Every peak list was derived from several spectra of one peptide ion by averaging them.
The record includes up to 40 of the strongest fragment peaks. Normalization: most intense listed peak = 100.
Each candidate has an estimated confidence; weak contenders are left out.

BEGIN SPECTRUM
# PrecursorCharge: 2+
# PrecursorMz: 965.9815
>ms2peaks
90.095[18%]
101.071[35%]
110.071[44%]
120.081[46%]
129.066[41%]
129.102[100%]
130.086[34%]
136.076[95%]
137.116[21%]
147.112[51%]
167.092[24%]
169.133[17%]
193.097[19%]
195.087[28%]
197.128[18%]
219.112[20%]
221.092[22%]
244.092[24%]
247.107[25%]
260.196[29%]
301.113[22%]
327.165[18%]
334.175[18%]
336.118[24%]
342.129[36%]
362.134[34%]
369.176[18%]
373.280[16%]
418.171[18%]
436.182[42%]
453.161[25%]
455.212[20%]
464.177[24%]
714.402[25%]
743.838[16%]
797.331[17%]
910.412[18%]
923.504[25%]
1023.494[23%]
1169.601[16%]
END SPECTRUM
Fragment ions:
m/z 101.071: a2
m/z 129.066: b2
m/z 129.102: y1-H2O
m/z 130.086: y1-NH3
m/z 136.076: immonium Y
m/z 147.112: y1
m/z 244.092: b3
m/z 260.196: y2
m/z 301.113: b4
m/z 334.175: internal GYL
m/z 336.118: internal DGY
m/z 342.129: internal PED
m/z 373.280: y3
m/z 436.182: a5
m/z 455.212: internal PEDL
m/z 464.177: b5
m/z 714.402: y6
Leading candidate: GADGYLLK[+8.0142]DM[+15.9949]EPEDLLK, very strong, 99%
Modified residues: a heavy SILAC label on K8 and oxidation on M10
Elemental formula: C78[13C]6H135N17[15N]2O30S
Matched intensity: 54%
Bond coverage: 8 of 16
Organism: Escherichia coli
Stretches of unproven order: G1-A2, L6-E11, P12-D14

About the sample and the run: Species: Escherichia coli. Note that fragmentation was by HCD.